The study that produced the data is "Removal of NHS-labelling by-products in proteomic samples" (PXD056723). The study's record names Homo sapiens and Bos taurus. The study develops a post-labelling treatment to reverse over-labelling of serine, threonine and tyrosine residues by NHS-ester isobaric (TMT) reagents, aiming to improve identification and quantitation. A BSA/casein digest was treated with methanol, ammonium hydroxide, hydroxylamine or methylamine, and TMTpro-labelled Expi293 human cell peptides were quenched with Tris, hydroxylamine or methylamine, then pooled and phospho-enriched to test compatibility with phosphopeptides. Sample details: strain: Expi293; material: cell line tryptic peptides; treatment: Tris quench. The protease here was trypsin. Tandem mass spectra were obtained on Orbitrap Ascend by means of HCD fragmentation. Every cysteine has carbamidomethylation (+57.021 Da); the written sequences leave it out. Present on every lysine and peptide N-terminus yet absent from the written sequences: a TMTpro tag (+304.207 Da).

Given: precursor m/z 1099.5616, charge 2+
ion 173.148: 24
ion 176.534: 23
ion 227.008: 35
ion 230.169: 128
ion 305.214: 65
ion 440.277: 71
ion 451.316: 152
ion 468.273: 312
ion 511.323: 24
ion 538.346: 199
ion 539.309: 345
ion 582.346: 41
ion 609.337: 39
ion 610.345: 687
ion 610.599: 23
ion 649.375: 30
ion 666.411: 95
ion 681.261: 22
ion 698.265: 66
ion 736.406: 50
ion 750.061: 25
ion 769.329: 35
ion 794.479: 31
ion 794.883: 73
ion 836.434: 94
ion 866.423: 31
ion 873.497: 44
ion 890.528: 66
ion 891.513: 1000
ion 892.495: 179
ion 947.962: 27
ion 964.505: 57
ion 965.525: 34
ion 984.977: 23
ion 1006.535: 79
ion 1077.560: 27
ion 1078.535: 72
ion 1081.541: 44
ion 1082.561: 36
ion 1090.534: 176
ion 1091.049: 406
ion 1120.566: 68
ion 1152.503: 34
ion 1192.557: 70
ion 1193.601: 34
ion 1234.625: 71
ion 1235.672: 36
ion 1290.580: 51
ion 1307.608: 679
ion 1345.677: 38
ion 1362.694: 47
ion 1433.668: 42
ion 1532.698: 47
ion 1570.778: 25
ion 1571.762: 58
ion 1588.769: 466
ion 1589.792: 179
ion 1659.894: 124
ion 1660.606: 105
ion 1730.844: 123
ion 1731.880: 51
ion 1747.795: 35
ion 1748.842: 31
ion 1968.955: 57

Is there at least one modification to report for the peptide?
None.

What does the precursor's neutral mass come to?
2197.109 Da, where the mass equals 2 times (m/z − 1.00728).

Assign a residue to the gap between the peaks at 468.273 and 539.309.
A difference of 71.036 is observed; it matches alanine (A), residue mass 71.037.

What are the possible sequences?
YAAPEQNNDPQQSK (confidence 99%)

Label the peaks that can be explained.
- intact tag, 305.21
- a1, 440.28
- y1, 451.32
- b1, 468.27
- y2, 538.35
- b2, 539.31
- a3, 582.35
- b3, 610.35
- y3-NH3, 649.38
- y3, 666.41
- PEQNND internal, 698.27
- y11²⁺, 794.88
- b5, 836.43
- y5-H2O, 873.50
- y5, 891.51
- b6, 964.51
- y6, 1006.54
- b7, 1078.54
- precursor-NH3²⁺, 1091.05
- y7, 1120.57
- y8, 1234.63
- b9-NH3, 1290.58
- b9, 1307.61
- y9, 1362.69
- b11, 1532.70
- y11-H2O, 1570.78
- y11-NH3, 1571.76
- y11, 1588.77
- y13, 1730.84
- b13, 1747.80